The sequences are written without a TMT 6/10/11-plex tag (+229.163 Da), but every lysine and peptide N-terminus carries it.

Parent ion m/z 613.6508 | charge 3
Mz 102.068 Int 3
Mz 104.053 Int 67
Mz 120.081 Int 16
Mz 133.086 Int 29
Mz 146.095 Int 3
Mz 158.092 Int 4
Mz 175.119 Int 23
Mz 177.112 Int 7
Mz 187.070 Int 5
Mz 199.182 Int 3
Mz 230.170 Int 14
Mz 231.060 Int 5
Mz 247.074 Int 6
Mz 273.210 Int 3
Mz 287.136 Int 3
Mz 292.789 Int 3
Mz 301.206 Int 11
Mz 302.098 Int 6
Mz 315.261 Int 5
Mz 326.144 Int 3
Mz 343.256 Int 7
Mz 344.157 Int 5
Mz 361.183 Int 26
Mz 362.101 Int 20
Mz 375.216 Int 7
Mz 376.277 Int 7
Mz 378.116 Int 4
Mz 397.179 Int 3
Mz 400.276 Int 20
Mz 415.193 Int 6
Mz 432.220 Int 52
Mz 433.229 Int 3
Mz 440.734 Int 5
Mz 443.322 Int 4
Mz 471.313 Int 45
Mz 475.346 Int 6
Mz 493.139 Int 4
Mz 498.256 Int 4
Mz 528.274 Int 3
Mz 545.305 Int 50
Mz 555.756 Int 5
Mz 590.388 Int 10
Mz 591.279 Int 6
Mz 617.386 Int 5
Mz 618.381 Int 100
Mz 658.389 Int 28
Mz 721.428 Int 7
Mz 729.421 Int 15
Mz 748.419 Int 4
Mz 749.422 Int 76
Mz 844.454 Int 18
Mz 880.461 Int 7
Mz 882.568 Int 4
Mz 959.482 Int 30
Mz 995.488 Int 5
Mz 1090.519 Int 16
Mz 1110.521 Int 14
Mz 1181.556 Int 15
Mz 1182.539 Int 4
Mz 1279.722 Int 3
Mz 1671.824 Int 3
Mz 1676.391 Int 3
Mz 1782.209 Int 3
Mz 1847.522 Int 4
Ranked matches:
1. AVAFMMDDALLAGER | 99%
Mods: only the fixed ones
Formula: C77[13C]4H132N19[15N]O24S2
Calculated monoisotopic mass: 1837.9269 Da
Precursor error: +2.0 ppm
Share of listed intensity explained: 84%
Bonds covered: 13 of 14
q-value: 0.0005
Stretches of unproven order: G13-E14
Peak labels:
m/z 175.119: y1
m/z 361.183: y3
m/z 432.220: y4
m/z 545.305: y5
m/z 658.389: y6
m/z 729.421: y7
m/z 844.454: y8
m/z 959.482: y9
m/z 1090.519: y10
m/z 301.206: b1
m/z 400.276: b2
m/z 471.313: b3
m/z 618.381: b4
m/z 749.422: b5
m/z 880.461: b6
m/z 995.488: b7
m/z 1110.521: b8
m/z 1181.556: b9
m/z 158.092: y1-NH3
m/z 287.136: y2-NH3
m/z 344.157: y3-NH3
m/z 415.193: y4-NH3
m/z 528.274: y5-NH3
m/z 273.210: a1
m/z 443.322: a3
m/z 590.388: a4
m/z 721.428: a5
m/z 187.070: int. DA
m/z 231.060: int. DD
m/z 247.074: int. MD
m/z 302.098: int. DDA
m/z 362.101: int. MDD
m/z 378.116: int. MMD
m/z 493.139: int. MMDD
m/z 104.053: imm. M
m/z 120.081: imm. F
m/z 230.170: tag ion

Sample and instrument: Enzyme: trypsin. Fragmented by HCD.